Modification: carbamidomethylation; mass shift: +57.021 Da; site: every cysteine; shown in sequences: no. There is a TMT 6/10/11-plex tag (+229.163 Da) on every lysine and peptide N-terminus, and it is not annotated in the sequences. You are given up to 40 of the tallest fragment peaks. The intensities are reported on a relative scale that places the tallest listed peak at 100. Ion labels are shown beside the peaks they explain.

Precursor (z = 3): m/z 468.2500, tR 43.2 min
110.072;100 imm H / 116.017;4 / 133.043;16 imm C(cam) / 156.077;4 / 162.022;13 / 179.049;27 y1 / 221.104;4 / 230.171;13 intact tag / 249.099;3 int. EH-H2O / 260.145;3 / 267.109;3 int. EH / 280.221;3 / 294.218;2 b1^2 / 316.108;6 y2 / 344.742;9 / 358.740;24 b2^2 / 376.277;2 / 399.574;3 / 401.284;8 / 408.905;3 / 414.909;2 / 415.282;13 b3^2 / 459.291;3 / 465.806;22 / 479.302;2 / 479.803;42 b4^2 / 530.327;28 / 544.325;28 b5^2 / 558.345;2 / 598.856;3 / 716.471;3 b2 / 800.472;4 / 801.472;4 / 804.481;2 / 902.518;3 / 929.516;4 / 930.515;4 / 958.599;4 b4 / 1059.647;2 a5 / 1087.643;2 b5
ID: KEIEEHC
Estimated confidence: 0.98
Other candidates: n/a
Mods: only the fixed ones
Chemical formula: C54[13C]8H101N13[15N]2O19S
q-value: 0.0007
Protein match: Elongation factor 3A (YEF3, P16521)
Termini: one end was not made by the enzyme
Residues whose order the peaks leave open: none

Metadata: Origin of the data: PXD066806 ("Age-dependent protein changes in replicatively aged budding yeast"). Sample species: Saccharomyces cerevisiae. The sample: strain: BY4743 (diploid); material: isolated nuclei. Digest: trypsin. Spectrometer: Q Exactive.